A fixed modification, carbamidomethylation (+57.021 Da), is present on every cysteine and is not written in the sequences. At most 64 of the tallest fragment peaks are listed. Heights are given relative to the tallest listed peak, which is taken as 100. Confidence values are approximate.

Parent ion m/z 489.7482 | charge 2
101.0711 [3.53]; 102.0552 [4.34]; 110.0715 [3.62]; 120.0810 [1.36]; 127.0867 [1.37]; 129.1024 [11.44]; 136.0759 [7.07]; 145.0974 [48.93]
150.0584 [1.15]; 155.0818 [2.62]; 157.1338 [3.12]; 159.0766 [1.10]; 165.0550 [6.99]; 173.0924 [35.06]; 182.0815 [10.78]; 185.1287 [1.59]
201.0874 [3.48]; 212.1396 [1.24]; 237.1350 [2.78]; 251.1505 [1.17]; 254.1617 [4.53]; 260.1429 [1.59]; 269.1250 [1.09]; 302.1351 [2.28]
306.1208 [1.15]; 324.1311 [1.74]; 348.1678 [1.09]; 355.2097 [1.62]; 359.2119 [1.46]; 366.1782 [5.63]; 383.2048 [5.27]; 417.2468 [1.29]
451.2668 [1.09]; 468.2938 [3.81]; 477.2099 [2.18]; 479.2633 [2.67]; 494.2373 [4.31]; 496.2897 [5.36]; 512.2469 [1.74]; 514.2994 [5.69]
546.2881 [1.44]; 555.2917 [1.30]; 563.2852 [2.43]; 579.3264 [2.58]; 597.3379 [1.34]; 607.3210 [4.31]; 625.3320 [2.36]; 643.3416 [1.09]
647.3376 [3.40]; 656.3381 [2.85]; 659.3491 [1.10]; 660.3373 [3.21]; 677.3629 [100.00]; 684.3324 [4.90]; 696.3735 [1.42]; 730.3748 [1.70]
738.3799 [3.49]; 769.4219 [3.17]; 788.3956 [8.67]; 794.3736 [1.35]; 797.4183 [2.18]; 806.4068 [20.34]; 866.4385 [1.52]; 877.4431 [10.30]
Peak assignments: y1+ = 182.0815 | y5+ = 677.3629 | y6+ = 806.4068 | y7+ = 877.4431 | b2+ = 173.0924 | b3+ = 302.1351 | b5+ = 555.2917 | b6+ = 684.3324 | b7+ = 797.4183 | y4-NH3+ = 563.2852 | y5-H2O+ = 659.3491 | y5-NH3+ = 660.3373 | y6-H2O+ = 788.3956 | b2-H2O+ = 155.0818 | a2+ = 145.0974 | a6+ = 656.3381 | a7+ = 769.4219 | AE internal = 201.0874 | PR internal = 254.1617 | EPR internal = 383.2048 | PREL internal = 496.2897 | EPRE internal = 512.2469 | E immonium = 102.0552 | Y immonium = 136.0759
Proposed peptide: TAEPRELY
Certainty: 99%
Alternative assignments: nothing close
Mods: none | Monoisotopic mass: 977.4818 Da | Intensity explained: 74% | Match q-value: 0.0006 | Protein match: Peptidase M3A/M3B catalytic domain-containing protein (eelo-2, O62512) | Protein's organism: Caenorhabditis elegans | Precursor neutral mass: 977.482 Da | Peptide ends: one end was not made by the enzyme | Order taken from the database: P4-R5

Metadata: The sample analysed here came from Caenorhabditis elegans. The sample: strain: syp-4::ha(ie29); gfp::cosa-1(meIs8); genotype: HA-tagged SYP-4, GFP-tagged COSA-1; material: meiotic nuclei from germline; time: young adult (48 hours after L1); medium: peptone-enriched nematode growth medium with E. coli OP50; treatment: bait: anti-HA antibody (SYP-4::HA); extract: anti-HA immunoprecipitation, in-gel digestion. The sample was digested using chymotrypsin.